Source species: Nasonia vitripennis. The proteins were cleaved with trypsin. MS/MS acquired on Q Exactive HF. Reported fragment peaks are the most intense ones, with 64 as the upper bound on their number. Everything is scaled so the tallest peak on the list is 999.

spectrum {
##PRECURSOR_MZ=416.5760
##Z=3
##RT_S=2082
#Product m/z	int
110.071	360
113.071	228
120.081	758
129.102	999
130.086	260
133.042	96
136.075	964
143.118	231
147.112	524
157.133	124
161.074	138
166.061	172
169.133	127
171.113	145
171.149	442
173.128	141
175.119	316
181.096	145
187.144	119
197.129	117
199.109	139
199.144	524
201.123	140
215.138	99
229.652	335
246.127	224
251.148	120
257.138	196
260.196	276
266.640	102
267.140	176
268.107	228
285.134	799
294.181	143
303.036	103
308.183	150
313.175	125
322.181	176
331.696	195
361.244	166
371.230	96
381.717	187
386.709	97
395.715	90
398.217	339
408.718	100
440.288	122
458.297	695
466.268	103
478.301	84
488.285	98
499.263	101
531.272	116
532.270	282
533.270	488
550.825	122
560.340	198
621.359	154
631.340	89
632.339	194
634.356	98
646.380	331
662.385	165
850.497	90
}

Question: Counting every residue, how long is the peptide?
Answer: The peptide has 10 residues.

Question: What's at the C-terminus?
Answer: The residue is lysine (K).

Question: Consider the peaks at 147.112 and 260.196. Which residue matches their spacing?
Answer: The interval measures 113.084 and matches leucine or isoleucine (L/I), residue mass 113.084.

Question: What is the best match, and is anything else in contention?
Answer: FHITKYPTLK
Est. probability: 0.99

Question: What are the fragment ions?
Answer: 110.071: imm. H, 120.081: imm. F, 129.102: y1-H2O, 130.086: y1-NH3, 136.075: imm. Y, 147.112: y1, 171.113: int(PT-CO), 181.096: int(PT-H2O), 187.144: int(IT-CO), 197.129: int(IT-H2O), 199.109: int(PT), 215.138: int(IT), 229.652: y4^2, 251.148: int(HI), 257.138: a2, 260.196: y2, 285.134: b2, 361.244: y3, 386.709: b6-H2O^2, 395.715: b6^2, 398.217: b3, 440.288: y4-H2O, 458.297: y4, 499.263: b4, 550.825: y9^2, 621.359: y5, 850.497: y7